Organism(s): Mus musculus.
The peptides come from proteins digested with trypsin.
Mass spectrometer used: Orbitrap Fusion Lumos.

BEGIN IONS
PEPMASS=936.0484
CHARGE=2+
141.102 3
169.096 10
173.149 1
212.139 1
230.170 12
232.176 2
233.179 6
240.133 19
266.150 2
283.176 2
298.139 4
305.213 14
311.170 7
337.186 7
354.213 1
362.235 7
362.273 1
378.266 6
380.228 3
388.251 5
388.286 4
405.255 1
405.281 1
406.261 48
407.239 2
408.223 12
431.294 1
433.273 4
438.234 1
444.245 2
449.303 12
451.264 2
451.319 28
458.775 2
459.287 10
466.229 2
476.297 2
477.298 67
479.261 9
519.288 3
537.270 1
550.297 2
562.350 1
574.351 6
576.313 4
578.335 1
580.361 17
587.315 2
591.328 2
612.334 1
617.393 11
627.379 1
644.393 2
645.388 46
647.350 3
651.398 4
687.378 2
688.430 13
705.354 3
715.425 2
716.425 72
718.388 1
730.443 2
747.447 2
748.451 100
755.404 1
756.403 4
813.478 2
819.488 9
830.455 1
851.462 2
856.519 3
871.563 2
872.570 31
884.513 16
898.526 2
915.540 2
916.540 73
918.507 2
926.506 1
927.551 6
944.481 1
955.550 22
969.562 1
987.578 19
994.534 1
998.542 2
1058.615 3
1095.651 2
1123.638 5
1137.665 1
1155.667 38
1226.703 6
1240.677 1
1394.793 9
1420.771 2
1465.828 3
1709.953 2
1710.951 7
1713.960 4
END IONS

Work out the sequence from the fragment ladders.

The precursor appears at m/z 936.0484 with charge 2+; its neutral mass is 1870.082 Da.

Here is the y series, read from the C-terminus and starting from water plus a proton (19.018):
y1 451.319: +432.301 = K(+304.21)
y2 580.361: +129.042 = E
y3 651.398: +71.037 = A
y4 748.451: +97.053 = P
y5 819.488: +71.037 = A
y6 916.540: +97.052 = P
y7 987.578: +71.038 = A
y8 1058.615: +71.037 = A
y9 1155.667: +97.052 = P
y10 1226.703: +71.036 = A
y12 1394.793: +168.090 = possibly A + P
y13 1465.828: +71.035 = A
Going from the last y ion to the whole peptide (MH+): 405.26 = T with the terminal +304.21

Reading the b ions from the N-terminus, with a proton (1.007) as the start:
b1 406.261: +405.254 = T with the terminal +304.21
b2 477.298: +71.037 = A
b3 574.351: +97.053 = P
b4 645.388: +71.037 = A
b5 716.425: +71.037 = A
b6 813.478: +97.053 = P
b7 884.513: +71.035 = A
b8 955.550: +71.037 = A
b10 1123.638: +168.088 = possibly A + P
b? 1420.771: +297.133 = residues left unassigned
Mass difference, last b ion to MH+ minus H2O: 432.31 = K(+304.21)

The peptide assignment is [+304.2071]-TAPAAPAAPAPAEK[+304.2071], for which the calculated mass is 1870.081 Da.

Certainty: near certain
Annotation: internal AP-CO 141.10 | internal AP 169.10 | internal APA 240.13 | internal PAP 266.15 | internal PAE 298.14 | whole tag 305.21 | internal APAA 311.17 | internal PAAP 337.19 | a1 378.27 | b1 406.26 | internal PAAPA 408.22 | a2 449.30 | y1 451.32 | b2-H2O 459.29 | internal PAPAE 466.23 | b2 477.30 | internal PAAPAA 479.26 | y2-H2O 562.35 | b3 574.35 | y9(2+) 578.34 | y2 580.36 | a4 617.39 | b4-H2O 627.38 | b4 645.39 | y3 651.40 | a5 688.43 | b5 716.43 | y4-H2O 730.44 | y4 748.45 | b6 813.48 | y5 819.49 | a7 856.52 | b7 884.51 | y6-H2O 898.53 | y6 916.54 | a8 927.55 | b8 955.55 | y7-H2O 969.56 | y7 987.58 | y8 1058.62 | a10 1095.65 | b10 1123.64 | y9-H2O 1137.67 | y9 1155.67 | y10 1226.70 | y12 1394.79 | b13 1420.77 | y13 1465.83